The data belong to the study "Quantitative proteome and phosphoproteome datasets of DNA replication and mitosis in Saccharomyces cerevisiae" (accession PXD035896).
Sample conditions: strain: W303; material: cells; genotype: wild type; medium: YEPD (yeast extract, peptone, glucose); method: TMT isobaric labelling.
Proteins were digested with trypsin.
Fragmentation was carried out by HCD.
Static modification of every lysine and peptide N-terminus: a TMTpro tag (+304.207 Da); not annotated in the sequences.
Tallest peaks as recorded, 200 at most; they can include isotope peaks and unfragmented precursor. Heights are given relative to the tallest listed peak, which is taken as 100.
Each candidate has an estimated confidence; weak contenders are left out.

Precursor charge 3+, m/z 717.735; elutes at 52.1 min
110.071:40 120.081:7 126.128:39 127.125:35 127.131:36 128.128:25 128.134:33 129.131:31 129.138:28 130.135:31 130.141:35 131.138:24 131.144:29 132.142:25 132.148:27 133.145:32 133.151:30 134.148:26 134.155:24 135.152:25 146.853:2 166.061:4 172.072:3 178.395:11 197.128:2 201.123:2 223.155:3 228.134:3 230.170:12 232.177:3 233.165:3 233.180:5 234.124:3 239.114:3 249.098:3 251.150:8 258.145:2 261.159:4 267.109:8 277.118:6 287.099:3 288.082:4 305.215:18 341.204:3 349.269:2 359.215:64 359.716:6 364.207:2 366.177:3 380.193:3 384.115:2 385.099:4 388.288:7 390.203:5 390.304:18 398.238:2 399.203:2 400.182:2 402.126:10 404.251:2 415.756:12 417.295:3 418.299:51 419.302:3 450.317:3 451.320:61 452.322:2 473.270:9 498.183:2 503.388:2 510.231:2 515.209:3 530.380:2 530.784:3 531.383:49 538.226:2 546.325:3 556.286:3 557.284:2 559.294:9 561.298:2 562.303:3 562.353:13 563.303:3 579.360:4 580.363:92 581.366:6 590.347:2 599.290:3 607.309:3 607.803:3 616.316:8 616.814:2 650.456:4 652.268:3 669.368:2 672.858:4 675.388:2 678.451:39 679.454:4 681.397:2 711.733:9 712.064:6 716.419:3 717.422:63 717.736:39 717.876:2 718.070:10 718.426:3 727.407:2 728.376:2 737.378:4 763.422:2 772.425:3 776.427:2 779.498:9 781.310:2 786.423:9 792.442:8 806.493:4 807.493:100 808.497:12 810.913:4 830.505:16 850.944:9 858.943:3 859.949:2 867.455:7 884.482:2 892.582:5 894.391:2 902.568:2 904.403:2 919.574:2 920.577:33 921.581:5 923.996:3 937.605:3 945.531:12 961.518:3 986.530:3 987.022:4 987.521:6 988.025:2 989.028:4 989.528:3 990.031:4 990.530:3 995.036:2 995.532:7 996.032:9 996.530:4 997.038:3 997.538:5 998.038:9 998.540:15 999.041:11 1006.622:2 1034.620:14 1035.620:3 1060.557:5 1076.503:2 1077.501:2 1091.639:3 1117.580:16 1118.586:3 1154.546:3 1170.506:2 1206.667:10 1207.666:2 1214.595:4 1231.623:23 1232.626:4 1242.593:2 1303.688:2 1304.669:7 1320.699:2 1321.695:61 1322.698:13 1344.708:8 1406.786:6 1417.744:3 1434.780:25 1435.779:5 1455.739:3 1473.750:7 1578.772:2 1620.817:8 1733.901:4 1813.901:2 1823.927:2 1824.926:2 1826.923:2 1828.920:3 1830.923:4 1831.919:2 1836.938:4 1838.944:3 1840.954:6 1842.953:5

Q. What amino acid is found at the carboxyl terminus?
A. Lysine, i.e. K.

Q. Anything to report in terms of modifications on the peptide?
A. No, none to report.

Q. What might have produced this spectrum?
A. ILFEINGDDLHEK (99%)

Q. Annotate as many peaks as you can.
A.
110.071 imm H
120.081 imm F
126.128 reporter ion
127.125 reporter ion
127.131 reporter ion
128.128 reporter ion
128.134 reporter ion
129.131 reporter ion
129.138 reporter ion
130.135 reporter ion
130.141 reporter ion
131.138 reporter ion
131.144 reporter ion
132.142 reporter ion
132.148 reporter ion
133.145 reporter ion
133.151 reporter ion
134.148 reporter ion
134.155 reporter ion
135.152 reporter ion
172.072 int(NG)
223.155 int(LH-CO)
228.134 int(IN)
233.165 int(LF-CO)
239.114 int(HE-CO)
249.098 int(HE-H2O)
251.150 int(LH)
261.159 int(LF)
267.109 int(HE)
277.118 int(FE)
287.099 int(NGD)
288.082 int(GDD)
305.215 intact tag
359.215 y3++
359.716 y3++ isotope
366.177 int(DLH)
380.193 int(LHE)
390.203 int(LFE)
390.304 a1
400.182 int(INGD)
402.126 int(NGDD)
415.756 y4++
418.299 b1
419.302 b1 isotope
451.320 y1
452.322 y1 isotope
473.270 y5++
503.388 a2
530.784 y6++
531.383 b2
559.294 y7++
562.353 y2-H2O
580.363 y2
581.366 y2 isotope
607.309 y8-H2O++
607.803 y8-NH3++
616.316 y8++
616.814 y8++ isotope
650.456 a3
672.858 y9++
678.451 b3
679.454 b3 isotope
711.733 p-H2O+++
712.064 p-H2O+++ isotope
717.736 p+++
718.070 p+++ isotope
728.376 y10-H2O++
737.378 y10++
779.498 a4
786.423 b11++
807.493 b4
808.497 b4 isotope
810.913 y11++
830.505 y4
850.944 b12++
858.943 y12-NH3++
867.455 y12++
892.582 a5
902.568 b5-H2O
920.577 b5
921.581 b5 isotope
945.531 y5
1006.622 a6
1034.620 b6
1035.620 b6 isotope
1060.557 y6
1091.639 b7
1117.580 y7
1118.586 y7 isotope
1206.667 b8
1207.666 b8 isotope
1214.595 y8-NH3
1231.623 y8
1232.626 y8 isotope
1303.688 b9-H2O
1304.669 b9-NH3
1321.695 b9
1322.698 b9 isotope
1344.708 y9
1406.786 a10
1417.744 b10-NH3
1434.780 b10
1435.779 b10 isotope
1455.739 y10-H2O
1473.750 y10
1620.817 y11
1733.901 y12

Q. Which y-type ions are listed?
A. y1, y2, y3, y4, y5, y6, y7, y8, y9, y10, y11 and y12.

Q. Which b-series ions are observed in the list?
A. b1, b2, b3, b4, b5, b6, b7, b8, b9, b10, b11 and b12.